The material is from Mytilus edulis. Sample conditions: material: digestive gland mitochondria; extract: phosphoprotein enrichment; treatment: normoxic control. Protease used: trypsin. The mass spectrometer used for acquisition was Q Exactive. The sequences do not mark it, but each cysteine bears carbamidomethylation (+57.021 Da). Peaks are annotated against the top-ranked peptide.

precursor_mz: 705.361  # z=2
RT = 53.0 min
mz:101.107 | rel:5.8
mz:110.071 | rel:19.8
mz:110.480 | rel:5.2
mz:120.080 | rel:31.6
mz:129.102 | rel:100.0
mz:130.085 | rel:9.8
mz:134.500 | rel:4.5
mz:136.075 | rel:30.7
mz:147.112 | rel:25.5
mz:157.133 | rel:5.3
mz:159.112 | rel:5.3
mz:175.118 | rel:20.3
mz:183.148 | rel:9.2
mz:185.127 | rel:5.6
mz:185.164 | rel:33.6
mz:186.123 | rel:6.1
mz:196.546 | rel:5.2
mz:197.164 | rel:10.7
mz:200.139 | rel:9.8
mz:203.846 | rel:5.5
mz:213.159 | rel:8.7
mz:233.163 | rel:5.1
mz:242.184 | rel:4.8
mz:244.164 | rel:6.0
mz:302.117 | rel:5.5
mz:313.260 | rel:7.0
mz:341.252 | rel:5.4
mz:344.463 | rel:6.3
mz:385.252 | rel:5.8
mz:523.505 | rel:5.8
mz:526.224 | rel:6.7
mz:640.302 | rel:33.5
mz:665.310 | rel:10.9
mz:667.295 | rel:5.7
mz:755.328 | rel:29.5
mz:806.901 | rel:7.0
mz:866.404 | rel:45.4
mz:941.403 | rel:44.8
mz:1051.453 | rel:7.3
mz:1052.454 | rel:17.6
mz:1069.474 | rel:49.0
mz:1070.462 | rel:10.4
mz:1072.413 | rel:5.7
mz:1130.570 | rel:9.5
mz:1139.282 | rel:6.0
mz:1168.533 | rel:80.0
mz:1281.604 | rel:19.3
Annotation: 175.118 -> y1; 640.302 -> y5; 755.328 -> y6; 941.403 -> y7; 1069.474 -> y8; 1168.533 -> y9; 1281.604 -> y10; 242.184 -> b2; 341.252 -> b3; 1051.453 -> y8-18; 1052.454 -> y8-17; 526.224 -> y8-18(2+); 101.107 -> a1; 313.260 -> a3; 185.164 -> int IV-28; 213.159 -> int IV; 136.075 -> imm Y
Proposed sequence: KIVQWDSSYQR
Posterior probability: 99%
Also possible: -
Modifications: none
Share of listed intensity explained: 51%
Bond coverage: 7 of 10
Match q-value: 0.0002
Protein: EML1_2 (MEDL_64875, A0A8S3VAL6)
Location: 181-191
Measured neutral mass: 1408.707 Da